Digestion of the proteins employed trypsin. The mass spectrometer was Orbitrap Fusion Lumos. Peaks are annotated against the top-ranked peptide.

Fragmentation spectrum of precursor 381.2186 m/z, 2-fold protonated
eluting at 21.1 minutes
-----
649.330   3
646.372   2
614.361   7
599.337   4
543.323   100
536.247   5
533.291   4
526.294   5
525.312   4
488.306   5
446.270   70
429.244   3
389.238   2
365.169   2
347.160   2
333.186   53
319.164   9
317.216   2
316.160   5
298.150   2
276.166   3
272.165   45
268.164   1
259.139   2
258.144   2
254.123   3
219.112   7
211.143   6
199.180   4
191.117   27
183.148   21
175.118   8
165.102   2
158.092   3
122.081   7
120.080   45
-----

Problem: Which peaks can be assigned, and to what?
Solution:
imm F 120.080
y1-NH3 158.092
y1 175.118
int PL-CO 183.148
a2 191.117
int PL 211.143
b2 219.112
y2-NH3 259.139
int PLG 268.164
y5²⁺ 272.165
y2 276.166
b3-H2O 298.150
b3 316.160
y3 333.186
b4 429.244
y4 446.270
y5-H2O 525.312
y5-NH3 526.294
y5 543.323
y6 614.361

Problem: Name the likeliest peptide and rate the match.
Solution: FAPLGTR, 0.99